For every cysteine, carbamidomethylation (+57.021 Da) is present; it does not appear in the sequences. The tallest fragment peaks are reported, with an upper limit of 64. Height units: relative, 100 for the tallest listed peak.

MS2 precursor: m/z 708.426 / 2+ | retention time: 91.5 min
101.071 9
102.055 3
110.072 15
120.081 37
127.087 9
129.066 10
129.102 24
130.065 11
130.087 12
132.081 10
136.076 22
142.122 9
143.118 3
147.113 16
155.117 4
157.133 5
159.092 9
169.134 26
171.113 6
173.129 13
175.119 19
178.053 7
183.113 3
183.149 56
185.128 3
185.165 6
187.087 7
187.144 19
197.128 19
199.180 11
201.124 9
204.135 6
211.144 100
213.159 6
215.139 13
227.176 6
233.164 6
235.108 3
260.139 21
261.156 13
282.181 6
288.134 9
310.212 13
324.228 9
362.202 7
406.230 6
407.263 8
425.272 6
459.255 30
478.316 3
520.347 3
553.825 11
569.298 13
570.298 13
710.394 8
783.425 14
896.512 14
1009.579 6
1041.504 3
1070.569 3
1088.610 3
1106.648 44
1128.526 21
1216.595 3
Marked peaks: y1 +K = 147.113, y4 +SAT = 406.230, y5 +Y = 569.298, y7 +TI = 783.425, y8 +L = 896.512, y9 +L = 1009.579, y10 +P = 1106.648, y10++ = 553.825, b2 +LP = 211.144, b3 +V = 310.212, b4 +P = 407.263, b5 +L = 520.347, y1-H2O = 129.102, y1-NH3 = 130.087, a2 = 183.149, int(PV-CO) = 169.134, int(LT-CO) = 187.144, int(PV) = 197.128, int(LL-CO) = 199.180, int(LT) = 215.139, int(LL) = 227.176, int(PLL) = 324.228, int(PLLT) = 425.272, immonium Y = 136.076
Likeliest peptide: LPVPLLTIYSATK
P(correct): 99%
Runners-up: nothing close
Share of listed intensity explained: 56%
Source protein: Very-long-chain 3-oxoacyl-CoA reductase (HSD17B12, Q53GQ0)
Measured neutral mass: 1414.837 Da
Stretches of unproven order: L1-P2, T7-I8, S10-T12

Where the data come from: In terms of species, the sample is from Homo sapiens. The sample: material: colon tissue; method: LC-MS/MS, Q Exactive HF. Spectra were acquired by HCD fragmentation.